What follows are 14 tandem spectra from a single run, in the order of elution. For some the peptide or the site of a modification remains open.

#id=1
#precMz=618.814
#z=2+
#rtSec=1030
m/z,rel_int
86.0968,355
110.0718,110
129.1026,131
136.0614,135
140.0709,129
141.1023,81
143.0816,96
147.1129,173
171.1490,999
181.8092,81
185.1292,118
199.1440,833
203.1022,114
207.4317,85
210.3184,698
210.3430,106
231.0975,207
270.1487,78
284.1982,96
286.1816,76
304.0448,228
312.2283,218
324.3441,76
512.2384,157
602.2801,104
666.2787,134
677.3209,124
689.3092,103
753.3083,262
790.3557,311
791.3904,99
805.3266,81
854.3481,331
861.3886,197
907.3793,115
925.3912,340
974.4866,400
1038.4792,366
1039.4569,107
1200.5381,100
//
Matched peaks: 147.1129 -> y1 +K; 666.2787 -> y6; 753.3083 -> y7 +S; 854.3481 -> y8 +T; 925.3912 -> y9 +A; 1038.4792 -> y10 +L; 199.1440 -> b2 +VV; 312.2283 -> b3 +L; 129.1026 -> y1-H2O; 602.2801 -> y6-CH4SO; 689.3092 -> y7-CH4SO; 790.3557 -> y8-CH4SO; 907.3793 -> y9-H2O; 171.1490 -> a2; 185.1292 -> int LA; 284.1982 -> int VLA; 86.0968 -> imm(L/I)
Peptide: VVLATSGM[Oxidation]EADK
P(correct): 0.90
Chemical formula: C51H89N13O20S
From protein: Proteasome subunit beta type 1, putative (TGME49_290005, S8F038)
Protein positions: 197-208
Species: Toxoplasma gondii
Precursor neutral mass: 1235.613 Da
Stretches of unproven order: G7-D11

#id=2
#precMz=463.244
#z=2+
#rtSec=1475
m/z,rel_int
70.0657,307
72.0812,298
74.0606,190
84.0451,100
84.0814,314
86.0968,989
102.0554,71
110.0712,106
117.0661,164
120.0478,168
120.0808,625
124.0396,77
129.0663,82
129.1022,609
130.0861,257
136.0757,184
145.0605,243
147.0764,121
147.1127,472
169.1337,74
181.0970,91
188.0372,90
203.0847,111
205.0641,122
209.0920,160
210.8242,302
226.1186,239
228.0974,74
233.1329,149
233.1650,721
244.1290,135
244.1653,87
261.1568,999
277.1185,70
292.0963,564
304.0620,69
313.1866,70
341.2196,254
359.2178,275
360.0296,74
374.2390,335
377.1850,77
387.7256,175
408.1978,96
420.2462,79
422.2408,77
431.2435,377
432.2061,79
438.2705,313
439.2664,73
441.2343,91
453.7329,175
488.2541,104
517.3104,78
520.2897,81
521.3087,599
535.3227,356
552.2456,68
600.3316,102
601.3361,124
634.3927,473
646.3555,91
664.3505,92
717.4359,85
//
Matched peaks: 147.1127 -> y1 +K; 261.1568 -> y2 +N; 374.2390 -> y3 +I; 521.3087 -> y4 +F; 634.3927 -> y5 +I; 145.0605 -> b2 +SG; 292.0963 -> b3 +M[Oxidation]; 552.2456 -> b5 +IF; 129.1022 -> y1-H2O; 130.0861 -> y1-NH3; 244.1290 -> y2-NH3; 228.0974 -> b3-CH4SO; 488.2541 -> b5-CH4SO; 601.3361 -> b6-CH4SO; 117.0661 -> a2; 431.2435 -> precursor-CH4SO 2+; 205.0641 -> int GM[Oxidation]; 408.1978 -> int M[Oxidation]IF; 84.0814 -> imm(K-NH3); 86.0968 -> imm(L/I); 120.0808 -> imm(F)
Peptide: SGM[Oxidation]IFINK
P(correct): 0.99
Chemical formula: C41H68N10O12S
From protein: Serine hydroxymethyltransferase (TGME49_234190, S8G5B9)
Protein positions: 392-399
Species: Toxoplasma gondii
Precursor neutral mass: 924.473 Da
Stretches of unproven order: S1-G2

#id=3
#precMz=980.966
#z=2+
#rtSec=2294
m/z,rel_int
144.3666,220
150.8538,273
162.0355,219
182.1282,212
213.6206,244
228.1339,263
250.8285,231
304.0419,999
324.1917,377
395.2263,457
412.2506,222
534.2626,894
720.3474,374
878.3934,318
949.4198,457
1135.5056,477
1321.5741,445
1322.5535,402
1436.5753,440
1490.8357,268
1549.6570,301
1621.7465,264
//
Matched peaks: 534.2626 -> y6; 878.3934 -> y10; 949.4198 -> y11 +A; 1135.5056 -> y13 +GE; 1321.5741 -> y15 +GE; 1436.5753 -> y16 +D; 1549.6570 -> y17 +L; 228.1339 -> b2 +QV; 412.2506 -> b4 +LA; 324.1917 -> b3-NH3; 395.2263 -> b4-NH3
Peptide: QVLALDGEGEAGTADGAGSSR
P(correct): 0.90
Chemical formula: C78H129N25O34
From protein: Uncharacterized protein (TGME49_244690, S8GPU2)
Protein positions: 253-273
Species: Toxoplasma gondii
Precursor neutral mass: 1959.917 Da
Stretches of unproven order: Q1-V2, L3-A4, G7-E8, G9-E10, G12-D15, G16-R21

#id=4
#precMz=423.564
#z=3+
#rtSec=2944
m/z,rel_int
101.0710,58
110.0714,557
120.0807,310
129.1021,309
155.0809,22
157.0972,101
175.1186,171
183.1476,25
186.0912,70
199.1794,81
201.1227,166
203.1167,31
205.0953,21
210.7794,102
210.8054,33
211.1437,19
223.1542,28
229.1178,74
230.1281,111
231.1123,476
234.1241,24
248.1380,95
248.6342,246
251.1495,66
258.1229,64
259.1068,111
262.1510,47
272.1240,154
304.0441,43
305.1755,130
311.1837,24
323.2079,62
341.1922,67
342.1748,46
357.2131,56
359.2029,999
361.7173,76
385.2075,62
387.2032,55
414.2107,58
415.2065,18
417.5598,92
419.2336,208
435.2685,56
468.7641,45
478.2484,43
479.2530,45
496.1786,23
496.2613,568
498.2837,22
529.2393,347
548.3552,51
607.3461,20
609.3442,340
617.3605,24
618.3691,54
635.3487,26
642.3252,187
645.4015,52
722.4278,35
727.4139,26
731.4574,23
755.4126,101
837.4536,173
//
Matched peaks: 175.1186 -> y1 +R; 262.1510 -> y2 +S; 359.2029 -> y3 +P; 496.2613 -> y4 +H; 248.6342 -> y4 2+; 609.3442 -> y5 +L; 305.1755 -> y5 2+; 722.4278 -> y6 +I; 361.7173 -> y6 2+; 837.4536 -> y7 +D; 419.2336 -> y7 2+; 468.7641 -> y8 2+ +V; 341.1922 -> y3-H2O; 342.1748 -> y3-NH3; 478.2484 -> y4-H2O; 258.1229 -> b2-H2O; 259.1068 -> b2-NH3; 414.2107 -> b4-H2O; 529.2393 -> b5-H2O; 642.3252 -> b6-H2O; 755.4126 -> b7-H2O; 101.0710 -> a1; 248.1380 -> a2; 417.5598 -> precursor-H2O 3+; 129.1021 -> int GV-CO; 157.0972 -> int GV; 201.1227 -> int DI-CO; 205.0953 -> int FG; 223.1542 -> int LH-CO; 229.1178 -> int DI; 251.1495 -> int LH; 272.1240 -> int GVD; 385.2075 -> int GVDI; 110.0714 -> imm(H); 120.0807 -> imm(F)
Peptide: QFGVDILHPSR
P(correct): 0.99
Chemical formula: C57H89N17O16
From protein: 40S ribosomal protein S24 (RPS24, A0A125YKH0)
Protein positions: 156-166
Species: Toxoplasma gondii
Precursor neutral mass: 1267.670 Da
Stretches of unproven order: Q1-G3

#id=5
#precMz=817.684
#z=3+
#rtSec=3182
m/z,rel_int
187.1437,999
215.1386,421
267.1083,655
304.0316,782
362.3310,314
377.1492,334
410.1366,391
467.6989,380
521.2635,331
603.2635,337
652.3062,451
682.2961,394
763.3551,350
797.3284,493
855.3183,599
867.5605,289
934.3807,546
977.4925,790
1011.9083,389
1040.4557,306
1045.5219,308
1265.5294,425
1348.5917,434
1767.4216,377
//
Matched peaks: 682.2961 -> y6; 797.3284 -> y7 +D; 934.3807 -> y8 +H; 467.6989 -> y8 2+; 1265.5294 -> y11 +LM[Oxidation]A; 267.1083 -> b2 +HE; 855.3183 -> b7
Peptide: HEQTDEDIAFLM[Oxidation]AHDSDDFAK
P(correct): 0.90
Chemical formula: C104H151N27O40S
From protein: Aminopeptidase N, putative (TGME49_224350, S8G5K8)
Protein positions: 1078-1098
Species: Toxoplasma gondii
Precursor neutral mass: 2450.030 Da
Stretches of unproven order: H1-E2, Q3-D7, I8-F10, L11-A13, S16-K21

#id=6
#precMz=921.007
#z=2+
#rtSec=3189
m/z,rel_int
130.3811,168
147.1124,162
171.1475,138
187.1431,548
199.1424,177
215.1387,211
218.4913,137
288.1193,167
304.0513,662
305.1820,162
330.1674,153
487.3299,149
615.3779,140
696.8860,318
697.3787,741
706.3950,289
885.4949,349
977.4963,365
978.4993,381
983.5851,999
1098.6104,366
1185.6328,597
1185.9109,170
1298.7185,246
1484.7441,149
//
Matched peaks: 147.1124 -> y1 +K; 487.3299 -> y5; 615.3779 -> y6 +Q; 983.5851 -> y10; 1098.6104 -> y11 +D; 1185.6328 -> y12 +S; 1298.7185 -> y13 +L; 199.1424 -> b2 +VV; 171.1475 -> a2; 288.1193 -> int TGE
Peptide: VVGTGELSDPTAVQVAAVK
P(correct): 0.90
Chemical formula: C80H137N21O28
From protein: Uncharacterized protein (TGME49_231160, A0A125YPL6)
Protein positions: 53-71
Species: Toxoplasma gondii
Precursor neutral mass: 1839.999 Da
Stretches of unproven order: G3-E6, P10-V13, V15-V18

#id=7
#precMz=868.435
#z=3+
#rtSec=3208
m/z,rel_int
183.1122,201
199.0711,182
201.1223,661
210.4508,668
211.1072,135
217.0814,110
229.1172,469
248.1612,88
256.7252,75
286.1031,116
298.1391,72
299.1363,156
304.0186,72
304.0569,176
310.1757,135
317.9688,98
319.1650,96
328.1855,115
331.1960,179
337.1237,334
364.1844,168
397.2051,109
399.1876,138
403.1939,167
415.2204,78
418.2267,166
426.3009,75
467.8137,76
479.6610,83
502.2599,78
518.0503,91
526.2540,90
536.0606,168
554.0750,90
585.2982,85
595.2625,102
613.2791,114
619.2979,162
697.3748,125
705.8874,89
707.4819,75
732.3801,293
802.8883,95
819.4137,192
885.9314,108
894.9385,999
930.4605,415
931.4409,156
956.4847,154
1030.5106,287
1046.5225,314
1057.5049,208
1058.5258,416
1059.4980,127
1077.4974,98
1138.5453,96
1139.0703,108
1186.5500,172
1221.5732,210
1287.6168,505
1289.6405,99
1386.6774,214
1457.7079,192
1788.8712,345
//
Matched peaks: 331.1960 -> y3 +PSK; 418.2267 -> y4 +S; 732.3801 -> y7 +SVQ; 819.4137 -> y8 +S; 956.4847 -> y9 +H; 1057.5049 -> y10 +T; 1186.5500 -> y11 +E; 1287.6168 -> y12 +T; 1386.6774 -> y13 +V; 1457.7079 -> y14 +A; 802.8883 -> y15 2+ +F; 1788.8712 -> y17 +PS; 894.9385 -> y17 2+; 930.4605 -> y18 2+ +A; 1030.5106 -> y20 2+ +SL; 1138.5453 -> y22 2+ +SE; 229.1172 -> b2 +EV; 328.1855 -> b3 +V; 415.2204 -> b4 +S; 885.9314 -> y17-H2O 2+; 211.1072 -> b2-H2O; 310.1757 -> b3-H2O; 397.2051 -> b4-H2O; 526.2540 -> b5-H2O; 613.2791 -> b6-H2O; 201.1223 -> a2; 199.0711 -> int SE-H2O; 217.0814 -> int SE; 403.1939 -> int APSF; 502.2599 -> int PSFAV
Peptide: EVVSESLAPSFAVTETHSSVQSPSK
P(correct): 0.99
Chemical formula: C112H179N29O42
Precursor neutral mass: 2602.283 Da
Stretches of unproven order: E1-V2, S6-L7, P9-S10, S19-Q21, P23-K25

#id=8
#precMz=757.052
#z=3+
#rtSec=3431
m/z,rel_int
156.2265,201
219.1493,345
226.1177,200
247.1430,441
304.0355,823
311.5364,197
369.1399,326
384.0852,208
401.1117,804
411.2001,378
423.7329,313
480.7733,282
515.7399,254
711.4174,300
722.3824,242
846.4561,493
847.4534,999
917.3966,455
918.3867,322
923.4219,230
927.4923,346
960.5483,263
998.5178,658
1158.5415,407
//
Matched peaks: 711.4174 -> y6; 927.4923 -> y8 +TD; 917.3966 -> b8; 515.7399 -> b9 2+ +L; 1158.5415 -> b11 +AG
Peptide: M[Oxidation]NNHTFVGLAGLATDVQTVHK
P(correct): 0.90
Chemical formula: C98H157N29O31S
From protein: Proteasome beta subunit (TGME49_314090, A0A125YJH5)
Protein positions: 44-64
Species: Toxoplasma gondii
Precursor neutral mass: 2268.134 Da
Stretches of unproven order: M1-G8, A10-G11, L12-A13, T14-D15, V16-K21

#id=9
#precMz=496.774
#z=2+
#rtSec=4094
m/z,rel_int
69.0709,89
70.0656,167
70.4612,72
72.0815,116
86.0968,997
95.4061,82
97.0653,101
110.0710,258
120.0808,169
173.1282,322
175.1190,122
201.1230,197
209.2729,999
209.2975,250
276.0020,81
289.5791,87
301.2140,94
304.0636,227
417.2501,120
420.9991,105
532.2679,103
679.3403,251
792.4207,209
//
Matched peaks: 175.1190 -> y1 +R; 417.2501 -> y3 +EL; 532.2679 -> y4 +D; 679.3403 -> y5 +F; 792.4207 -> y6 +L; 201.1230 -> b2 +SL; 173.1282 -> a2; 86.0968 -> imm(L/I); 120.0808 -> imm(F)
Peptide: SLLFDELR
P(correct): 0.99
Chemical formula: C45H73N11O14
From protein: RNA-splicing ligase RtcB homolog (TGME49_207450, A0A125YNQ5)
Protein positions: 53-60
Species: Toxoplasma gondii
Precursor neutral mass: 991.533 Da
Stretches of unproven order: S1-L2, E6-L7

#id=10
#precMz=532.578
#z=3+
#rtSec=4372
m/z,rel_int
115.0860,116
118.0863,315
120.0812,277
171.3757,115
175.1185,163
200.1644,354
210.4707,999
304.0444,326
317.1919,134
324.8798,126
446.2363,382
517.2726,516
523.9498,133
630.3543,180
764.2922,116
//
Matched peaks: 175.1185 -> y1 +R; 317.1919 -> y3 +AA; 446.2363 -> y4 +E; 517.2726 -> y5 +A; 630.3543 -> y6 +L; 120.0812 -> imm(F)
Peptide: SDFSGDVEELAEAAR
P(correct): 0.90
Chemical formula: C66H102N18O28
Precursor neutral mass: 1594.712 Da
Stretches of unproven order: S1-E9

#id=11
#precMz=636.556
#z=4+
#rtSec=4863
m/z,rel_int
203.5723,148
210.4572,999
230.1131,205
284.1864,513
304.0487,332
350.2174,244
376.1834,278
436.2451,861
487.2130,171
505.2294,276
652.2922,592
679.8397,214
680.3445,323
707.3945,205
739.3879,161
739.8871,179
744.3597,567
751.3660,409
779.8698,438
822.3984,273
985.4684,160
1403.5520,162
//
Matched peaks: 376.1834 -> y3 +NDK; 505.2294 -> y4 +E; 652.2922 -> y5 +F; 751.3660 -> y6 +V; 822.3984 -> y7 +A; 985.4684 -> y8 +Y; 350.2174 -> b3 +LVH; 679.8397 -> b12 2+; 744.3597 -> b13 2+ +E; 779.8698 -> b14 2+ +A; 680.3445 -> b18 3+; 487.2130 -> y4-H2O
Peptide: LVHLSEAEHDLNEAYAVFENDK
P(correct): 0.90
Chemical formula: C112H167N29O39
From protein: Dynamin-related protein DRPB (DRPB, A0A125YT62)
Protein positions: 102-123
Species: Toxoplasma gondii
Precursor neutral mass: 2542.195 Da
Stretches of unproven order: L1-H3, L4-N12, N20-K22

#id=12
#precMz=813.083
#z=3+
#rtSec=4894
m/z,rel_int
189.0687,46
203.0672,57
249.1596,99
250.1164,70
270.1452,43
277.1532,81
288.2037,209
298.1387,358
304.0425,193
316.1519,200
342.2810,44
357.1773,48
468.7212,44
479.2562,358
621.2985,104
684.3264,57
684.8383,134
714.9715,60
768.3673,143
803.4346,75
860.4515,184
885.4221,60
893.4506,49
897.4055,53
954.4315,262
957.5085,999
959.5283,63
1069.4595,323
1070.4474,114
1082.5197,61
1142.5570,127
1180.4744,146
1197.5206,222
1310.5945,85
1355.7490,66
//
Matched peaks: 803.4346 -> y8; 860.4515 -> y9 +G; 957.5085 -> y10 +P; 479.2562 -> y10 2+; 1355.7490 -> y14; 277.1532 -> b2 +IY; 1082.5197 -> b9; 249.1596 -> a2; 357.1773 -> int LDQ
Peptide: IYSTLDQFNPTSLPGGSALNSVR
P(correct): 0.60
Alternative assignments: something else (0.40)
Precursor neutral mass: 2436.227 Da
Looks chimeric with: DSLLQDGEFSMDLR (2+), giving 203.0672 -> b2; 288.2037 -> y2; 316.1519 -> b3; 621.2985 -> y5; 768.3673 -> y6; 897.4055 -> y7; 954.4315 -> y8; 1069.4595 -> y9; 1197.5206 -> y10; 1310.5945 -> y11

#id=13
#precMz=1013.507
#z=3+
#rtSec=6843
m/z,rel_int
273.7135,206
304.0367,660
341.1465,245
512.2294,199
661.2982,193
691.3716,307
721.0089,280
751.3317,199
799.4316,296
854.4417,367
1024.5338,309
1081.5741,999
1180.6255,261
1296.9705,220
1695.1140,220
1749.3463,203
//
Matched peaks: 691.3716 -> y6; 854.4417 -> y7 +Y; 1024.5338 -> y9 +GI; 1081.5741 -> y10 +G; 1180.6255 -> y11 +V; 341.1465 -> int PQD
Peptide: LQEPMFLVDITC[Carbamidomethyl]PQDAVGGIYSTLNTR
P(correct): 0.60
Alternative assignments: something else (0.40)
Precursor neutral mass: 3037.499 Da

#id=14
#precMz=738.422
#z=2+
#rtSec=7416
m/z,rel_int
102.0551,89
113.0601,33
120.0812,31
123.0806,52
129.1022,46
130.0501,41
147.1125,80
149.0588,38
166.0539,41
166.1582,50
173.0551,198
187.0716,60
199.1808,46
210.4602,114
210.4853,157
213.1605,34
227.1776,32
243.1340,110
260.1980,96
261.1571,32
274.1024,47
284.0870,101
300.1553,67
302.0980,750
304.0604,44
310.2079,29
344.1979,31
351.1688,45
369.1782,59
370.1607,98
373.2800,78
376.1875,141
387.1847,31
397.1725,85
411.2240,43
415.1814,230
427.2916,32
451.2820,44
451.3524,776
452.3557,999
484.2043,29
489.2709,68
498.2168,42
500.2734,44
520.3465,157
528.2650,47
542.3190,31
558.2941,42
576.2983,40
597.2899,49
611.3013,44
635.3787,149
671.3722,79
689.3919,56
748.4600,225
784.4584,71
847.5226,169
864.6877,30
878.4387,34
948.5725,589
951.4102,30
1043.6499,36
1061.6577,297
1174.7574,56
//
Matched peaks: 147.1125 -> y1 +K; 260.1980 -> y2 +L; 373.2800 -> y3 +L; 520.3465 -> y4 +F; 635.3787 -> y5 +D; 748.4600 -> y6 +L; 847.5226 -> y7 +V; 948.5725 -> y8 +T; 1061.6577 -> y9 +L; 173.0551 -> b2 +DG; 302.0980 -> b3 +E; 415.1814 -> b4 +L; 528.2650 -> b5 +L; 129.1022 -> y1-H2O; 1043.6499 -> y9-H2O; 284.0870 -> b3-H2O; 397.1725 -> b4-H2O; 611.3013 -> b6-H2O; 274.1024 -> a3; 387.1847 -> a4; 500.2734 -> a5; 187.0716 -> int GE; 213.1605 -> int VL; 243.1340 -> int EL; 261.1571 -> int FL; 300.1553 -> int GEL; 376.1875 -> int LDF; 427.2916 -> int LLTV; 489.2709 -> int LDFL; 102.0551 -> imm(E); 120.0812 -> imm(F)
Peptide: DGELLTVLDFLLK
P(correct): 0.99
Chemical formula: C69H114N14O21
From protein: HEAT repeat-containing protein (TGME49_231600, A0A125YHR2)
Protein positions: 270-282
Species: Toxoplasma gondii
Precursor neutral mass: 1474.829 Da
Stretches of unproven order: D1-G2

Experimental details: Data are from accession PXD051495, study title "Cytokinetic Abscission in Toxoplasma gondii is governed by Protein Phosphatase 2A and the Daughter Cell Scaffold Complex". The sample derives from Toxoplasma gondii. Parasite lysates immunoprecipitated with anti-Ty or anti-myc on protein A beads; iST kit (IP) or urea/trypsin in-solution digestion (input); nanoLC C18 90 min gradient, Q Exactive HF, data-dependent HCD. Enzyme used for proteolysis: trypsin. The mass spectrometer was Q Exactive HF.